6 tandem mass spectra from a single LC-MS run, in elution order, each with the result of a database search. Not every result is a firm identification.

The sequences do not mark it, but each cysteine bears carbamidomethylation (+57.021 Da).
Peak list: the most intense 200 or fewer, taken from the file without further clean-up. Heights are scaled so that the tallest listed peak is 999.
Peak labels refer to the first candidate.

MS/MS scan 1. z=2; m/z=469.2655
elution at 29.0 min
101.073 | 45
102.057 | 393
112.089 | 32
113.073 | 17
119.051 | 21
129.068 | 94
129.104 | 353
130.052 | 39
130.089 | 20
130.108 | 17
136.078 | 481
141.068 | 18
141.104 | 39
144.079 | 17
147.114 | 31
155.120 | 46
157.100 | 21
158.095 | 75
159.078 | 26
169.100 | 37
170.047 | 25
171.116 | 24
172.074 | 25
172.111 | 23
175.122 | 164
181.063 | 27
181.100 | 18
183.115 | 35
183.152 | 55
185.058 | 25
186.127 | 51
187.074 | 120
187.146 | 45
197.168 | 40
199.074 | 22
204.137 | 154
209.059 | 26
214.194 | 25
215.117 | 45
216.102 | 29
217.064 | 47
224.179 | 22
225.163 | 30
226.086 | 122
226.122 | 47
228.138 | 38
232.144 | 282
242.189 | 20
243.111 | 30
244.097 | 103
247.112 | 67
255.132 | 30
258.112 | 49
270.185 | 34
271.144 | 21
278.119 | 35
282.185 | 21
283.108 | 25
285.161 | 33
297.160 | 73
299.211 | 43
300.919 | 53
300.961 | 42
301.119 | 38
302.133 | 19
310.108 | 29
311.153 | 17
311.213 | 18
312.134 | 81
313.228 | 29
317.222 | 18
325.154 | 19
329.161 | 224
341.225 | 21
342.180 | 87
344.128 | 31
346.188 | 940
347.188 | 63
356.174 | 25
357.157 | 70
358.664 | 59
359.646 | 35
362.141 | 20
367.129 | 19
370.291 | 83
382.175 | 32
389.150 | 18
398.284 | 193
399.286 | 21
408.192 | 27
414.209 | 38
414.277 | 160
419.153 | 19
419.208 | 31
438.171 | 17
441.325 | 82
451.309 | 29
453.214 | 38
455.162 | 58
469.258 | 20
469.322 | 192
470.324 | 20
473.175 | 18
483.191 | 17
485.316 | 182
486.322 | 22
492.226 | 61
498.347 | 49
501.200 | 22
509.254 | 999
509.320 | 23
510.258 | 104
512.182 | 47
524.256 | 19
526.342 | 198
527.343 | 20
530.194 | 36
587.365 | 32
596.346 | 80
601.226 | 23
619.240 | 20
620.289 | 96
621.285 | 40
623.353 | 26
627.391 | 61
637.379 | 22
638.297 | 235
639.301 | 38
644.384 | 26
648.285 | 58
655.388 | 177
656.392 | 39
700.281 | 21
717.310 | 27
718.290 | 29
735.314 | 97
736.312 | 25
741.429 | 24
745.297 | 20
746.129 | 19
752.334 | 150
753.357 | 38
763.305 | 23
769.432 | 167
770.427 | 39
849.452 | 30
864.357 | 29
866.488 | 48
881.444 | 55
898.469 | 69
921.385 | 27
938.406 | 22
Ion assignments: 129.104 -> y(1)-H2O, 485.316 -> y(5), 414.277 -> y(4), 204.137 -> y(2), 226.086 -> b(3)-NH3, 129.068 -> b(2), 342.180 -> b(4), 596.346 -> y(6), 186.127 -> y(2)-H2O, 866.488 -> y(9), 101.073 -> a(2), 215.117 -> a(3), 299.211 -> y(3)-H2O, 453.214 -> b(5), 147.114 -> y(1), 243.111 -> b(3), 849.452 -> y(9)-NH3, 486.322 -> y(5) isotope, 130.089 -> y(1)-NH3, 524.256 -> b(6), 325.154 -> b(4)-NH3, 317.222 -> y(3), 130.108 -> y(1)-H2O isotope
Suggested sequence: AGNVQ(-17.03)APIGK
Certainty: very low
Other contenders: AGN(-17.03)VQAPIGK (very low)
Measured neutral mass: 936.516 Da

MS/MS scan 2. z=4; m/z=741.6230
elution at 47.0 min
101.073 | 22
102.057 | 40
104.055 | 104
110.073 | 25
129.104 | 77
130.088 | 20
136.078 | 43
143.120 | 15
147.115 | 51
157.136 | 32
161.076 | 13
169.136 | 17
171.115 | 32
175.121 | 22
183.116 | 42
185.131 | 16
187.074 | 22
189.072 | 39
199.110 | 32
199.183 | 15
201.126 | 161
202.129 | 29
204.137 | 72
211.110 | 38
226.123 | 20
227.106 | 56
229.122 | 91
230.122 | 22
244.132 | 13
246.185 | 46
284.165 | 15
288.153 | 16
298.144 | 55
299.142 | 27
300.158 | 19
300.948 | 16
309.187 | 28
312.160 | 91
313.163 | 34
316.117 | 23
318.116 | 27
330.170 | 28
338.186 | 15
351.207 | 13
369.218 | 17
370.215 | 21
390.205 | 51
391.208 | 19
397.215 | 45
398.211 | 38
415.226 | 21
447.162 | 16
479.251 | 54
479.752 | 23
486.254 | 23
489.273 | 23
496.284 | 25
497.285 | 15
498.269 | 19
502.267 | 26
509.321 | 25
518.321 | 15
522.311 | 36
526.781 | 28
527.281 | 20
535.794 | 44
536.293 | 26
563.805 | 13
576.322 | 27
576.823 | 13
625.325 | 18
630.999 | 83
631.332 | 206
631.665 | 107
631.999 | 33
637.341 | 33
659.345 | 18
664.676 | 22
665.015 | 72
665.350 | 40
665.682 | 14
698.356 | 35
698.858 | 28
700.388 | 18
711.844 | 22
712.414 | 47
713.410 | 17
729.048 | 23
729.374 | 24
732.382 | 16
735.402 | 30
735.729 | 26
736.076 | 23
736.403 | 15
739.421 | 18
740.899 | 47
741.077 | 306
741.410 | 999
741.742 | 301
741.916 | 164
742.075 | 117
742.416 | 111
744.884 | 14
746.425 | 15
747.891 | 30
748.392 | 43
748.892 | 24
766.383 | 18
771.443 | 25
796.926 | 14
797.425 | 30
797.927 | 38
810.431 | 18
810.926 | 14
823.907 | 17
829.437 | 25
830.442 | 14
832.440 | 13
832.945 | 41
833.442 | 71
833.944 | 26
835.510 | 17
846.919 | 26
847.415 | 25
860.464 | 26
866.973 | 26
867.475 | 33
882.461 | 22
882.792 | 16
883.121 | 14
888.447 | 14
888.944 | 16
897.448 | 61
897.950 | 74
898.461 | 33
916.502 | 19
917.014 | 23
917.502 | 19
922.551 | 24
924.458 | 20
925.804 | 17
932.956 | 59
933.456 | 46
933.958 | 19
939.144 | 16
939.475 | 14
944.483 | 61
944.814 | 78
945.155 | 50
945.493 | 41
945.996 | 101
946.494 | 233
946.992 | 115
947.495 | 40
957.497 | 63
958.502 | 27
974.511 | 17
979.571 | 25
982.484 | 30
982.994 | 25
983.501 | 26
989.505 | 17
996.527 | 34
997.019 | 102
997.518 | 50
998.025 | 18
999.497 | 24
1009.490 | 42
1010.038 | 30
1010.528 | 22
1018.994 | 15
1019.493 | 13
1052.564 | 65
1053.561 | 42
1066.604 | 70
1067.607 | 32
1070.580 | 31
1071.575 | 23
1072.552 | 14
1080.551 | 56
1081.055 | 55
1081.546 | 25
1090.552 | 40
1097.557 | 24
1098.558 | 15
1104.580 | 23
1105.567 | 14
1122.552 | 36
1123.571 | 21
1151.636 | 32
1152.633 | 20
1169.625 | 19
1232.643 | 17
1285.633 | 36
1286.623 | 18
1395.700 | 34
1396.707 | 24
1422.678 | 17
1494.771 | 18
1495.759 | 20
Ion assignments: 104.055 -> imm(M), 944.814 -> y(25)(3+) isotope, 897.950 -> y(15)(2+) isotope, 944.483 -> y(25)(3+), 897.448 -> y(15)(2+), 932.956 -> y(16)(2+), 1080.551 -> y(19)(2+), 1081.055 -> y(19)(2+) isotope, 945.155 -> y(25)(3+) 2nd isotope, 933.456 -> y(16)(2+) isotope, 136.078 -> imm(Y), 945.493 -> y(25)(3+) 3rd isotope, 1090.552 -> b(20)-NH3(2+), 102.057 -> imm(E), 189.072 -> b(2), 522.311 -> y(4), 1285.633 -> y(10), 1122.552 -> y(9), 637.341 -> y(5), 982.484 -> y(17)(2+), 318.116 -> b(3), 983.501 -> y(17)(2+) 2nd isotope, 846.919 -> y(14)(2+), 847.415 -> y(14)(2+) isotope, 110.073 -> imm(H), 982.994 -> y(17)(2+) isotope, 999.497 -> b(9), 175.121 -> y(1), 882.461 -> y(23)(3+), 711.844 -> y(11)(2+), 924.458 -> y(16)-NH3(2+), 933.958 -> y(16)(2+) 2nd isotope, 766.383 -> y(6), 1422.678 -> y(11), 888.944 -> y(15)-H2O(2+) isotope, 882.792 -> y(23)(3+) isotope, 447.162 -> b(4), 338.186 -> y(2), 888.447 -> y(15)-H2O(2+), 883.121 -> y(23)(3+) 2nd isotope, 161.076 -> a(2)
Suggested sequence: MGEELDKPVVATGNVHYLNEEDAIYR isolated at M+1
Certainty: high
Modified residues: none
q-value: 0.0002
Species: Carnobacterium divergens
Measured neutral mass: 2962.463 Da (M+1 peak)
Order not shown by the fragments: L5-K7, P8-V9, G13-V15, L18-E20, A23-I24

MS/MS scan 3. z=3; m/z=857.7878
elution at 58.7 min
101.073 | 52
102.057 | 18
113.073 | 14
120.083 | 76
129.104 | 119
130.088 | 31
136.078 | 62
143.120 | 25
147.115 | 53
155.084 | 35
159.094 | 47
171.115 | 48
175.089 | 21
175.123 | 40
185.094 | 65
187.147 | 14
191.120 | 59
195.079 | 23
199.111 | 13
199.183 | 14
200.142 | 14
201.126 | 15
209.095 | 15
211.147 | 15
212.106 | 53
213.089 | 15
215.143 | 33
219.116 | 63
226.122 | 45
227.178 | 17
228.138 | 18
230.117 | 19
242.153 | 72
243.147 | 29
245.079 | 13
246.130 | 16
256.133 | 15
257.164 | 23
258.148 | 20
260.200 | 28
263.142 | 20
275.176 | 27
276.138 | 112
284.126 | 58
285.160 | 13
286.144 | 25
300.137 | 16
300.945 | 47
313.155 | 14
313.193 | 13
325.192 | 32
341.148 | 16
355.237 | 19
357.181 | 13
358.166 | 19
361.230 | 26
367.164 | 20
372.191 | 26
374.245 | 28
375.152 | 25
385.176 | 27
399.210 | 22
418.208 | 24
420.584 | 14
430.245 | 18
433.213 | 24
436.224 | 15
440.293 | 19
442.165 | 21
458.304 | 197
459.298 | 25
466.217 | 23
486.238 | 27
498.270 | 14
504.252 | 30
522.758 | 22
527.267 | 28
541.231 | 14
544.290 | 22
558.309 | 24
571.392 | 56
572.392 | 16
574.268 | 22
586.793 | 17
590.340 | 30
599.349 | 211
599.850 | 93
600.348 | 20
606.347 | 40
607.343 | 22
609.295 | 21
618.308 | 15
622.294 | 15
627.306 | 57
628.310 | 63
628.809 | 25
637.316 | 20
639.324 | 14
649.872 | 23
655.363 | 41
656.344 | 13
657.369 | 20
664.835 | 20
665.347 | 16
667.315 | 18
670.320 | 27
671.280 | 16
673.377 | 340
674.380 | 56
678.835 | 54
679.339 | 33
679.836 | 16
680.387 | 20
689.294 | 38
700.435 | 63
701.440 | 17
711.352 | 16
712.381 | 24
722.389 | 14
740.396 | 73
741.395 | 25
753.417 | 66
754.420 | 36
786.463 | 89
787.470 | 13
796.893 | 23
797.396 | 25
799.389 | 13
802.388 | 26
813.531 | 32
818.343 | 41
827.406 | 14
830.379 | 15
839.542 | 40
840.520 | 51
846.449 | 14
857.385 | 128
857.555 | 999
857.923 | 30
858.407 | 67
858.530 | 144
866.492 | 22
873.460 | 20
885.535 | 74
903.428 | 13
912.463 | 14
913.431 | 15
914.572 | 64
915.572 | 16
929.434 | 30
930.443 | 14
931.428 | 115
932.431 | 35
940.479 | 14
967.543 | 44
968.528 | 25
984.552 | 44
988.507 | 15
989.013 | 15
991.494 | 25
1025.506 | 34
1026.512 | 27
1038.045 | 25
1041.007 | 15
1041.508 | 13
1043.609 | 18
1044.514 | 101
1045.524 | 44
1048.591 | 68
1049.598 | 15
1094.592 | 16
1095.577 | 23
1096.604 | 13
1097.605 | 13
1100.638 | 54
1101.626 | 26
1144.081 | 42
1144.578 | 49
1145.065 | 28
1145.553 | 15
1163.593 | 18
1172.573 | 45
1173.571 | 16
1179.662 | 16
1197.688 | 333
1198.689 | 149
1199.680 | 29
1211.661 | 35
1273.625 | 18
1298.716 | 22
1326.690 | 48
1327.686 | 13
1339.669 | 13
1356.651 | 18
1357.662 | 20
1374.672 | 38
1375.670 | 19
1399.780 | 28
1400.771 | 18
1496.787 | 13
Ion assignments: 1197.688 -> y(11), 599.349 -> y(11)(2+), 458.304 -> y(4), 1198.689 -> y(11) isotope, 129.104 -> y(1)-H2O, 931.428 -> b(7), 1044.514 -> b(8), 599.850 -> y(11)(2+) isotope, 914.572 -> y(8), 700.435 -> y(6), 628.310 -> b(10)-H2O(2+), 284.126 -> int(PGE), 627.306 -> int(PGETLE), 571.392 -> y(5), 1100.638 -> y(10), 678.835 -> b(11)-H2O(2+), 147.115 -> y(1), 101.073 -> imm(Q), 1144.578 -> a(9), 159.094 -> imm(W), 1172.573 -> b(9), 226.122 -> b(2)-NH3, 1045.524 -> b(8) isotope, 818.343 -> b(6), 689.294 -> b(5), 1374.672 -> b(11), 932.431 -> b(7) isotope, 679.339 -> b(11)-H2O(2+) isotope, 813.531 -> y(7), 130.088 -> y(1)-NH3, 590.340 -> y(11)-H2O(2+), 243.147 -> b(2), 1399.780 -> y(13), 260.200 -> y(2), 385.176 -> int(TPGE), 372.191 -> b(3), 628.809 -> b(10)-H2O(2+) isotope, 649.872 -> y(12)(2+), 466.217 -> b(7)(2+), 574.268 -> b(4), 522.758 -> b(8)(2+), 600.348 -> y(11)(2+) 2nd isotope, 637.316 -> b(10)(2+), 1357.662 -> b(11)-NH3, 358.166 -> int(DEL), 355.237 -> int(LLQ), 1375.670 -> b(11) isotope, 440.293 -> y(4)-H2O, 1400.771 -> y(13) isotope, 1043.609 -> y(9), 1356.651 -> b(11)-H2O, 1273.625 -> b(10), 102.057 -> imm(E), 586.793 -> b(9)(2+), 701.440 -> y(6) isotope, 679.836 -> b(11)-H2O(2+) 2nd isotope, 915.572 -> y(8) isotope, 1179.662 -> y(11)-H2O, 1173.571 -> b(9) isotope, 671.280 -> b(5)-H2O, 572.392 -> y(5) isotope, 913.431 -> b(7)-H2O, 256.133 -> int(TPG), 113.073 -> b(2)-H2O(2+), 903.428 -> a(7), 357.181 -> int(TTPG)
Suggested sequence: NKEW(+15.99)DELLQTTPGETLEIPTLK
Certainty: high
Modified residues: oxidation on W4
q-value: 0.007
Measured neutral mass: 2570.342 Da
Order not shown by the fragments: N1-K2, P19-T20

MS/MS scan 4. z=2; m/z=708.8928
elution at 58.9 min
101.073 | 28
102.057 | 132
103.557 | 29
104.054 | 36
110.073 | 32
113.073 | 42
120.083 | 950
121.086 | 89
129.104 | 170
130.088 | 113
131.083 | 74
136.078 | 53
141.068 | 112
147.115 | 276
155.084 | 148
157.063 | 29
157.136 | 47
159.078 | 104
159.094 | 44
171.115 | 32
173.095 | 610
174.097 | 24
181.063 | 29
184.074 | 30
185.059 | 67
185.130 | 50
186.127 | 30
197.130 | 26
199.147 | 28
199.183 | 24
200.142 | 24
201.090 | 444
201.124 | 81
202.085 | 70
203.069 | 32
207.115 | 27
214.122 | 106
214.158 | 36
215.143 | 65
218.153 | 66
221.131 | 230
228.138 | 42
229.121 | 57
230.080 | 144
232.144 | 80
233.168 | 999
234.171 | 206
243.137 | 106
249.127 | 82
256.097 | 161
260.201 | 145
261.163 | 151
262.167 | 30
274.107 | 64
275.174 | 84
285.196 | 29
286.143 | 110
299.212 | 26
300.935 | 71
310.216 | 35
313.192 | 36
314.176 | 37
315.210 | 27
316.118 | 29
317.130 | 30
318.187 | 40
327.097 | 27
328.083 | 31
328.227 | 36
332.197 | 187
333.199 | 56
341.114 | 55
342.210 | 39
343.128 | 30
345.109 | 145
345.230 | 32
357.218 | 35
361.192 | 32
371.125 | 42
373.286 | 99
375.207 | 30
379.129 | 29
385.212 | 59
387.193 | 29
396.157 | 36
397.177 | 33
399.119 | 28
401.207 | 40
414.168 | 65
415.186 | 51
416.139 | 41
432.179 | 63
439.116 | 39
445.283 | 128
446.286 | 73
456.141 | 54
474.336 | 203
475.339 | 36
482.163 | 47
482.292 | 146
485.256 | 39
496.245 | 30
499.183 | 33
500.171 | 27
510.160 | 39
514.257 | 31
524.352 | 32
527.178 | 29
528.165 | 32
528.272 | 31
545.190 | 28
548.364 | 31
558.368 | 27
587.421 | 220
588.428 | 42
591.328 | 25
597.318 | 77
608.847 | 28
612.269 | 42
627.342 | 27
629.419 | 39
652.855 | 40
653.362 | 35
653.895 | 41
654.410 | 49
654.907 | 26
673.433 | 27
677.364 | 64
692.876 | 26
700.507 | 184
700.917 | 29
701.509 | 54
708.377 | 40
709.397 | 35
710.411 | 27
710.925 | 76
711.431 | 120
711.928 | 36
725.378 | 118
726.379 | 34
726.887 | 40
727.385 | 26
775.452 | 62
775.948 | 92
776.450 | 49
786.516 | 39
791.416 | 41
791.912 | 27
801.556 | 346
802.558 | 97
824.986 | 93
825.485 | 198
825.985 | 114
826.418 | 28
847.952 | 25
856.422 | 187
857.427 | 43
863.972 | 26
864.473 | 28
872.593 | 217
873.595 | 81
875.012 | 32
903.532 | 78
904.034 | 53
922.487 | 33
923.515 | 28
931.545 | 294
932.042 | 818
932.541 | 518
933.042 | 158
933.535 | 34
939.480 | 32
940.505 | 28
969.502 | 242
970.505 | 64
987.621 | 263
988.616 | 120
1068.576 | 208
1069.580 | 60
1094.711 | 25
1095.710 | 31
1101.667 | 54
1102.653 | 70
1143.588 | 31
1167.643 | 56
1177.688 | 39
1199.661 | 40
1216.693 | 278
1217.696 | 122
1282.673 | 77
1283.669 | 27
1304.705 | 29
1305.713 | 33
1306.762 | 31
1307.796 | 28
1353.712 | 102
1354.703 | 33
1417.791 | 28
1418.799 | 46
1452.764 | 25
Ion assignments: 173.095 -> a(2), 201.090 -> b(2), 801.556 -> y(7), 1216.693 -> y(11), 147.115 -> y(1), 987.621 -> y(9), 587.421 -> y(5), 872.593 -> y(8), 474.336 -> y(4), 700.507 -> y(6), 129.104 -> y(1)-H2O, 260.201 -> y(2), 345.109 -> int(NN(+0.98)D), 102.057 -> imm(E), 1217.696 -> y(11) isotope, 988.616 -> y(9) isotope, 130.088 -> y(1)-NH3, 373.286 -> y(3), 802.558 -> y(7) isotope, 873.595 -> y(8) isotope, 1102.653 -> y(10), 701.509 -> y(6) isotope, 588.428 -> y(5) isotope, 401.207 -> int(DATI), 1199.661 -> y(11)-NH3, 475.339 -> y(4) isotope, 328.227 -> int(TIL), 310.216 -> int(TIL-H2O), 528.165 -> b(5)-NH3, 527.178 -> b(5)-H2O, 545.190 -> b(5), 608.847 -> y(11)(2+), 174.097 -> a(2) isotope
Suggested sequence: AENN(+0.98)DATILTLLK
Certainty: low
Other contenders: AEN(+0.98)NDATILTLLK (low)
Measured neutral mass: 1415.771 Da

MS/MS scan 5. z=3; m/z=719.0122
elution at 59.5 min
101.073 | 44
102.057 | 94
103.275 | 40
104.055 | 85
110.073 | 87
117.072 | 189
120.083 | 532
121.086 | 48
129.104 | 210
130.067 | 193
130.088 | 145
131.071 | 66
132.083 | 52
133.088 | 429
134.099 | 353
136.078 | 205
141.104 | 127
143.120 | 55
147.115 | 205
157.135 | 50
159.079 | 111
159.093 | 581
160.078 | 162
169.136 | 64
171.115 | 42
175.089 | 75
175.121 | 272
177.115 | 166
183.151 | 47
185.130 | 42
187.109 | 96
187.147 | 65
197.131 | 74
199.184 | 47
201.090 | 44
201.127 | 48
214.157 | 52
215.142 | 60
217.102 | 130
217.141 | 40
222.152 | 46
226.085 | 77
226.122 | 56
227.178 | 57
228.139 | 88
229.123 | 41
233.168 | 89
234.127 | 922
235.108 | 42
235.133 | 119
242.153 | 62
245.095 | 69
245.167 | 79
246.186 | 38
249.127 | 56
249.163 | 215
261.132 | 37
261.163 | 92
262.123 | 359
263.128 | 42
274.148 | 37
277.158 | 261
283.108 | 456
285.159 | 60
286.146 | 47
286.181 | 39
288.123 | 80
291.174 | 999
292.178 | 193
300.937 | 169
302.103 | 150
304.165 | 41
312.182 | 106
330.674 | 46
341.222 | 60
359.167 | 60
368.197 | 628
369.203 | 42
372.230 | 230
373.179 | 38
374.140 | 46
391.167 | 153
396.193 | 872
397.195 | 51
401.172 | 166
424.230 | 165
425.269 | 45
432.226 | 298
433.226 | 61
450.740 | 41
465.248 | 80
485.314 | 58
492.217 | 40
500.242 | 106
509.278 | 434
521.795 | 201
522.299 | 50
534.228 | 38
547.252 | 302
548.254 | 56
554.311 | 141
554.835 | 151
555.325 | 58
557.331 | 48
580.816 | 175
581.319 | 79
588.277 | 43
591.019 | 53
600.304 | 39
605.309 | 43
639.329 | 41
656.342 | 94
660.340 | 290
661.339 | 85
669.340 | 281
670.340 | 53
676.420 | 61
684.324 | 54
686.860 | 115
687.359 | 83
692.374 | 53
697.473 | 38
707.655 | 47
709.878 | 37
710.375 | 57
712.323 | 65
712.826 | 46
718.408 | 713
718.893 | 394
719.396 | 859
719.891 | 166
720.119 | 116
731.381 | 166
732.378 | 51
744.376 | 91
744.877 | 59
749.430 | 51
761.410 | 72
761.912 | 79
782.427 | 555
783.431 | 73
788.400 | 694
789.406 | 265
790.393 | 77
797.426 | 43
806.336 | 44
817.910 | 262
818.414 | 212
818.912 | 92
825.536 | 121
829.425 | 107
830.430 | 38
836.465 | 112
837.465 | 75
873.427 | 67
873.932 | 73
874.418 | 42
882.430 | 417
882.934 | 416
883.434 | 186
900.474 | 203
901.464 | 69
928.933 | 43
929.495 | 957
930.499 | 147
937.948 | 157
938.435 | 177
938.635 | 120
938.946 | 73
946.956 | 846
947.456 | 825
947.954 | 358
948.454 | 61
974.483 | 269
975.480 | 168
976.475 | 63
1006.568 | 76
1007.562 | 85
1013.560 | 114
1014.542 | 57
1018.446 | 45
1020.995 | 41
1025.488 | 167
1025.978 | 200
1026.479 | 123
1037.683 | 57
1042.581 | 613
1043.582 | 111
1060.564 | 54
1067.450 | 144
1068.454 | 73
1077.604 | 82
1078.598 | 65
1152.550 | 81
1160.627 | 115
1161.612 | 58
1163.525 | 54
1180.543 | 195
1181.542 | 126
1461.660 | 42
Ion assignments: 234.127 -> a(2), 946.956 -> y(15)(2+), 947.456 -> y(15)(2+) isotope, 788.400 -> y(7), 159.093 -> imm(W), 120.083 -> imm(F), 882.430 -> y(14)(2+), 882.934 -> y(14)(2+) isotope, 262.123 -> b(2), 947.954 -> y(15)(2+) 2nd isotope, 547.252 -> y(4), 432.226 -> y(3), 660.340 -> y(5), 175.121 -> y(1), 974.483 -> y(8), 789.406 -> y(7) isotope, 817.910 -> y(13)(2+), 818.414 -> y(13)(2+) isotope, 1180.543 -> b(9), 883.434 -> y(14)(2+) 2nd isotope, 938.435 -> y(15)-NH3(2+), 975.480 -> y(8) isotope, 731.381 -> y(6), 937.948 -> y(15)-H2O(2+), 391.167 -> b(3), 1067.450 -> b(8), 1181.542 -> b(9) isotope, 235.133 -> a(2) isotope, 686.860 -> y(11)(2+), 102.057 -> imm(E), 818.912 -> y(13)(2+) 2nd isotope, 744.376 -> y(12)(2+), 661.339 -> y(5) isotope, 687.359 -> y(11)(2+) isotope, 1152.550 -> a(9), 1068.454 -> b(8) isotope, 873.932 -> y(14)-H2O(2+) isotope, 245.095 -> b(2)-NH3, 873.427 -> y(14)-H2O(2+), 712.323 -> b(11)(2+), 976.475 -> y(8) 2nd isotope, 242.153 -> int(GAI), 433.226 -> y(3) isotope, 948.454 -> y(15)(2+) 3rd isotope, 744.877 -> y(12)(2+) isotope, 548.254 -> int(EFDR), 1163.525 -> b(9)-NH3, 732.378 -> y(6) isotope, 121.086 -> imm(F) isotope, 374.140 -> b(3)-NH3, 712.826 -> b(11)(2+) isotope, 330.674 -> y(5)(2+), 101.073 -> imm(Q), 263.128 -> b(2) isotope, 304.165 -> y(2), 534.228 -> b(8)(2+)
Suggested sequence: NFEEFDRELWGAIDQER isolated at M+1
Certainty: very high
Modified residues: none
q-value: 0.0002
Species: Carnobacterium divergens
Measured neutral mass: 2154.015 Da (M+1 peak)
Order not shown by the fragments: N1-F2, R7-E8

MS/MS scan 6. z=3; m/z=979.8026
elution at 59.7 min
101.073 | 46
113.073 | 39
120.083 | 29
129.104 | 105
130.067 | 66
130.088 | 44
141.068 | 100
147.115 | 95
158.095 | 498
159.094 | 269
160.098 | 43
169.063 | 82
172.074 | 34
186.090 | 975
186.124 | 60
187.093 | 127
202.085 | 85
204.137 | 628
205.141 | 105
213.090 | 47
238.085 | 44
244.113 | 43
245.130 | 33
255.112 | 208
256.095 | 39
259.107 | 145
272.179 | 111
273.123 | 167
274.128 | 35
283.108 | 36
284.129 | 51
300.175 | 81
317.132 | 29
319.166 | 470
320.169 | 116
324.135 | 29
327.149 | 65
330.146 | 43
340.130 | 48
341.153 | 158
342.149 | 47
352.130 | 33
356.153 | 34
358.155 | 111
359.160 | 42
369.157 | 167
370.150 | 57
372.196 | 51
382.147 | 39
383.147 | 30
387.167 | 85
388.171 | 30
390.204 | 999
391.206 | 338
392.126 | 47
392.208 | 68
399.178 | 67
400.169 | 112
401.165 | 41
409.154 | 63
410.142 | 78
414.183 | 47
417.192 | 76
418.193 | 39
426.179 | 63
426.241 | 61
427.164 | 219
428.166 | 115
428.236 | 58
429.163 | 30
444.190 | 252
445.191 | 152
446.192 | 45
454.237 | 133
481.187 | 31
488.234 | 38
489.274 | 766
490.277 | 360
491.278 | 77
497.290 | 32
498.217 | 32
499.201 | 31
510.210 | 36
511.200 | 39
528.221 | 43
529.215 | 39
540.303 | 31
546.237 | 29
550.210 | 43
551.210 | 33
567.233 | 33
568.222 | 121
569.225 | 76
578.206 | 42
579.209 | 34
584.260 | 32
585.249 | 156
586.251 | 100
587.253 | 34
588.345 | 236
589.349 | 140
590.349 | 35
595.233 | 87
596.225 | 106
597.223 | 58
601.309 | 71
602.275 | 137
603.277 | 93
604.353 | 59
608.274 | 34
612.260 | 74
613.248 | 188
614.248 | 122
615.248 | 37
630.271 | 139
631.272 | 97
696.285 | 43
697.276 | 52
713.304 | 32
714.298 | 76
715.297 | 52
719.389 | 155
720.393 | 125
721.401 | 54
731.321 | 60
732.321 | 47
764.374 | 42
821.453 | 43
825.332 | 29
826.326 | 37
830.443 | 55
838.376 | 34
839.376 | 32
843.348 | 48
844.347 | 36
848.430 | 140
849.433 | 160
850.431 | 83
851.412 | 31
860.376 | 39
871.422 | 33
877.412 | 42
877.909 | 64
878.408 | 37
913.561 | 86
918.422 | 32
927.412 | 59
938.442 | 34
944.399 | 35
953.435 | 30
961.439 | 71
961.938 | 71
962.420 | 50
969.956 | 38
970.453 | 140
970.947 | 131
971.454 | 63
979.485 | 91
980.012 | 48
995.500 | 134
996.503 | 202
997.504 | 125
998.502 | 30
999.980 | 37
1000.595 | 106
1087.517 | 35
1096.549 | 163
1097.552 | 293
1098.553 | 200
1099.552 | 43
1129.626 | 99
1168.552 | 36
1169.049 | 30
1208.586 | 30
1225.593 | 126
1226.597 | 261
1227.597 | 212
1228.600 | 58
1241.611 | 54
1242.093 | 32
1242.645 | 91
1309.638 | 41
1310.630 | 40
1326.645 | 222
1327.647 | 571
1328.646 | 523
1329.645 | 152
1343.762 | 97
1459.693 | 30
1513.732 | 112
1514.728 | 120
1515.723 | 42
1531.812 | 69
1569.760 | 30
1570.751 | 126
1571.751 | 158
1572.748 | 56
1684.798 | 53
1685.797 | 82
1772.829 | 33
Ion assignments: 341.153 -> b(4), 454.237 -> b(5), 129.104 -> y(1)-H2O, 147.115 -> y(1), 601.309 -> b(6), 426.241 -> a(5), 1241.611 -> y(11), 284.129 -> b(3), 213.090 -> b(2), 130.088 -> y(1)-NH3, 764.374 -> b(7), 999.980 -> y(18)(2+), 1168.552 -> y(21)(2+), 938.442 -> b(9), 871.422 -> y(7), 497.290 -> y(4), 1242.093 -> y(22)(2+), 851.412 -> b(8), 1459.693 -> y(13), 1169.049 -> y(21)(2+) isotope, 120.083 -> imm(F)
Suggested sequence: DPAGLFYSSPEELASMGAEINMEHNVK isolated at M+1
Certainty: moderate
Measured neutral mass: 2936.386 Da (M+1 peak)

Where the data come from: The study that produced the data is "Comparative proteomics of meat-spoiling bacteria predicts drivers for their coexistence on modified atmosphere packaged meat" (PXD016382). The sample: material: bacterial cells; medium: meat simulation medium; time: exponential growth phase. Enzyme: trypsin. MS/MS on Q Exactive HF-X, fragmentation by HCD.